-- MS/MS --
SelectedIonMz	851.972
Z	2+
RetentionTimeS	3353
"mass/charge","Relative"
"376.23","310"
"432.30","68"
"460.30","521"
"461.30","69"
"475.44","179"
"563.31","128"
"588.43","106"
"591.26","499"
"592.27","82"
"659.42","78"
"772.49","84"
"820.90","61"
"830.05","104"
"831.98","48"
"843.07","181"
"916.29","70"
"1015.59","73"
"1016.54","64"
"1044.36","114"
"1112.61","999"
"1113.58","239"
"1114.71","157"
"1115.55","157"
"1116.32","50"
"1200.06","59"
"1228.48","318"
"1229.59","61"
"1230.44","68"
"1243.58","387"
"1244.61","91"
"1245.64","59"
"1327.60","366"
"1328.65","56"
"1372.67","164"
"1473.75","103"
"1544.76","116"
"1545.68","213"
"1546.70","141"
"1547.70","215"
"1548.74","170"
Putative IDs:
1. (tmt)-TEMPC(nem)QALVK(tmt): firm
PTMs: a TMT 6/10/11-plex tag on the N-terminus, N-ethylmaleimide on C5 and a TMT 6/10/11-plex tag on K10
Formula: C69[13C]8H129N15[15N]2O21S2
Share of listed intensity explained: 76%
Bonds covered: 9 of 9
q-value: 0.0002
From protein: Cytoskeleton-associated protein 5 (Ckap5, A2AGT5)
Residues: 633-642
Stretches of unproven order: none
Peak identities:
y1 376.23
a2 432.30
b2 460.30
b2 M+1 461.30
y2 475.44
a3 563.31
y3 588.43
b3 591.26
b3 M+1 592.27
y4 659.42
precursor-H2O²⁺ 843.07
b5 916.29
y6 1015.59
b6 1044.36
y7 1112.61
y7 M+1 1113.58
b7 1115.55
b8 1228.48
b8 M+1 1229.59
y8 1243.58
y8 M+1 1244.61
b9 1327.60
b9 M+1 1328.65
y9 1372.67

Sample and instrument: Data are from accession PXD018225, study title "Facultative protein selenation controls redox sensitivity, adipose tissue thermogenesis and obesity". The sample was prepared from Mus musculus. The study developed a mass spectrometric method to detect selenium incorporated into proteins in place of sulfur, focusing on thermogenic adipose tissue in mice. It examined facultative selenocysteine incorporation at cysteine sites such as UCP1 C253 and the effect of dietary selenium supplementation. Protease for the digest: trypsin. MS2 spectra: CID, acquired on LTQ Orbitrap Velos. Fragments were measured at unit resolution, so match them within 0.5 m/z.